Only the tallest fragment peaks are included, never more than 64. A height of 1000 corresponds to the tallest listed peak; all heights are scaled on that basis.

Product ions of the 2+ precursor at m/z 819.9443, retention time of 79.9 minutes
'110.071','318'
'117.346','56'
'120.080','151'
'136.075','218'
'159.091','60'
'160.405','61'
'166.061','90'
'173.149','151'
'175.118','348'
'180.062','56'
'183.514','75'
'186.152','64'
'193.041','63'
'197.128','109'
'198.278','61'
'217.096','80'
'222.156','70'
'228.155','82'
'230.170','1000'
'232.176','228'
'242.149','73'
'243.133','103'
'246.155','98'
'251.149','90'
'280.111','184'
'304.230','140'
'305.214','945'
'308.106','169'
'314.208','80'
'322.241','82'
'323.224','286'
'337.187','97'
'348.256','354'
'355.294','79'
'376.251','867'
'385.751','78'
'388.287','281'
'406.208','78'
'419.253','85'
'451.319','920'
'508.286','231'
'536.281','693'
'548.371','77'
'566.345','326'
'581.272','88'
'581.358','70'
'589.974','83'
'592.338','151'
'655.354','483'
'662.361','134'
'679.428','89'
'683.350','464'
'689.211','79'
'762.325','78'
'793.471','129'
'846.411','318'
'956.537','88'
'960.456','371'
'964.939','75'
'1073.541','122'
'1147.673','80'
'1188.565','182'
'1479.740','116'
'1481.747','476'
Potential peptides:
1. [+304.2071]-AC[+57.0215]FYNLDK[+304.2071], 0.99
Modified residues: a TMTpro tag on the N-terminus, carbamidomethylation on C2 and a TMTpro tag on K8 | Molecular formula: C62[13C]14H117N13[15N]4O20S | Calculated mass: 1637.8733 Da | Precursor error: +0.5 ppm | Matched intensity: 54% | Backbone bonds with an ion: 7 of 7 | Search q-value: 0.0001 | From protein: Splicing factor 45 (Rbm17, Q8JZX4) | Taxon: Mus musculus | Neutral mass: 1637.874 Da | Residues the ladder does not order: none
Labelled peaks:
'110.071','318' "none"
'117.346','56' "none"
'120.080','151' "immonium F"
'136.075','218' "immonium Y"
'159.091','60' "none"
'160.405','61' "none"
'166.061','90' "none"
'173.149','151' "none"
'175.118','348' "none"
'180.062','56' "none"
'183.514','75' "none"
'186.152','64' "none"
'193.041','63' "none"
'197.128','109' "none"
'198.278','61' "none"
'217.096','80' "none"
'222.156','70' "none"
'228.155','82' "none"
'230.170','1000' "none"
'232.176','228' "none"
'242.149','73' "none"
'243.133','103' "none"
'246.155','98' "none"
'251.149','90' "none"
'280.111','184' "C[+57.0215]F-CO internal"
'304.230','140' "none"
'305.214','945' "cleaved tag"
'308.106','169' "C[+57.0215]F internal"
'314.208','80' "none"
'322.241','82' "none"
'323.224','286' "none"
'337.187','97' "none"
'348.256','354' "a1"
'355.294','79' "none"
'376.251','867' "b1"
'385.751','78' "none"
'388.287','281' "none"
'406.208','78' "none"
'419.253','85' "none"
'451.319','920' "y1"
'508.286','231' "a2"
'536.281','693' "b2"
'548.371','77' "none"
'566.345','326' "y2"
'581.272','88' "none"
'581.358','70' "none"
'589.974','83' "none"
'592.338','151' "none"
'655.354','483' "a3"
'662.361','134' "none"
'679.428','89' "y3"
'683.350','464' "b3"
'689.211','79' "none"
'762.325','78' "none"
'793.471','129' "y4"
'846.411','318' "b4"
'956.537','88' "y5"
'960.456','371' "b5"
'964.939','75' "none"
'1073.541','122' "b6"
'1147.673','80' "none"
'1188.565','182' "b7"
'1479.740','116' "none"
'1481.747','476' "none"

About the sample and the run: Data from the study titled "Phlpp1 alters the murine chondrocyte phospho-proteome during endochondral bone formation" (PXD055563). Material from Mus musculus was analysed. Experimental condition: material: chondrocytes; extract: total protein (unenriched); fraction: 12. enzyme=trypsin. Mass spectrometer: Orbitrap Fusion Lumos.